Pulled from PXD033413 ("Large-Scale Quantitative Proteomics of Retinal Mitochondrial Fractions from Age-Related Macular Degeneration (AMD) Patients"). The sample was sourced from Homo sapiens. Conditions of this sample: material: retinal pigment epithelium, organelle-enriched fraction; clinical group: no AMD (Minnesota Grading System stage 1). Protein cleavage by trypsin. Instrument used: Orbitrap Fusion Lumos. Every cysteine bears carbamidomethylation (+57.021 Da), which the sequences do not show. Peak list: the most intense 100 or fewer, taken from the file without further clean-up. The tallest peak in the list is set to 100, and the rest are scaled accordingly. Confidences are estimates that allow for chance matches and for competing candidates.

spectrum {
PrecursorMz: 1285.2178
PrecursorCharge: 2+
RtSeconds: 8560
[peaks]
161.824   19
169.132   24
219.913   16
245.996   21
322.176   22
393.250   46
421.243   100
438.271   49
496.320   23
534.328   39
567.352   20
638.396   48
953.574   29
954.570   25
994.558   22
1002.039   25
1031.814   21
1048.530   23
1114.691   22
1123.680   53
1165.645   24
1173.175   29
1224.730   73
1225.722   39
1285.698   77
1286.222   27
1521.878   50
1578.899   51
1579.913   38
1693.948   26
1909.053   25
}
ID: [-17.0265]-QIPVLQTNNGPSLTGLTTIAAHLVK, 99%
Theoretical neutral mass: 2568.4275 Da; Matched intensity: 65%; Cleavages seen: 12 of 24; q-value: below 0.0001; Source protein: Eukaryotic translation elongation factor 1 epsilon-1 (EEF1E1, O43324); Protein positions: 29-53; Observed mass: 2568.421 Da; Residues whose order the peaks leave open: Q1-I2, Q6-N9, P11-L13, G15-L16, T17-I19, H22-K25
Peaks accounted for: 322.176 b3+ | 393.250 a4+ | 421.243 b4+ | 438.271 int PVLQ | 496.320 y4+ | 534.328 b5+ | 567.352 y5+ | 638.396 y6+ | 953.574 y9+ | 954.570 y9+ 13C | 1048.530 b10+ | 1123.680 y11+ | 1173.175 y23++ | 1224.730 y12+ | 1521.878 y15+ | 1578.899 y16+ | 1579.913 y16+ 13C